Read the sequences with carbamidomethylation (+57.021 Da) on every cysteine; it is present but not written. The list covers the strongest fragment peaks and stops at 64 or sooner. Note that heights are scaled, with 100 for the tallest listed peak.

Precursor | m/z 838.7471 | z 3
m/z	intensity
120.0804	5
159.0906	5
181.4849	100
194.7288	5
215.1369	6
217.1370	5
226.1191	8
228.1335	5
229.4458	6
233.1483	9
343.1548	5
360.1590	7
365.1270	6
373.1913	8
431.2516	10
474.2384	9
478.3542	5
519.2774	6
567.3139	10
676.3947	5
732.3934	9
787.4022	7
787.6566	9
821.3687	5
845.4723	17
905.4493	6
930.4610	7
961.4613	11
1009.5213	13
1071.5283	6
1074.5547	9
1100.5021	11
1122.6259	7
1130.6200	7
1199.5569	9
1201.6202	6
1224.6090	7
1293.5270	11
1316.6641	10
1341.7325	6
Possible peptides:
* MIQTPDADLDVTNIIQADEPTTL (0.90)
Mods: none | Monoisotopic mass: 2513.2207 Da | Precursor error: -0.5 ppm | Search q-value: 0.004 | Protein: Aminoacyl tRNA synthase complex-interacting multifunctional protein 2 (AIMP2, Q13155) | Location: 79-101 | Species: Homo sapiens | Observed mass: 2513.219 Da | Termini: one end was not made by the enzyme | Order taken from the database: M1-Q3, P5-D10, T12-E19, P20-T21, T22-L23
Assignments:
ion	m/z
y(2)	233.1483
y(4)	431.2516
b(3)	373.1913
b(4)	474.2384
b(10)	1100.5021
b(11)	1199.5569
y(2)-H2O	215.1369
a(2)	217.1370

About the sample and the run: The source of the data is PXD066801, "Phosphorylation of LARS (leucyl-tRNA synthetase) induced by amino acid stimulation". Organism: Homo sapiens. The study asks which post-translational modifications leucyl-tRNA synthetase (LARS) acquires when cells are stimulated with amino acids, linked to its lysosomal, mTORC1-activating role. FLAG-tagged LARS expressed in HEK293T cells was affinity-purified after 24 h amino acid starvation or after 1 h amino acid restimulation, and the LARS gel band was analysed for phosphorylation. Sample details: strain: HEK293T; material: cells; genotype: overexpression of FLAG-tagged LARS; extract: anti-FLAG affinity purification, in-gel digest of LARS band. enzyme=trypsin. Instrument for these spectra: Orbitrap Eclipse.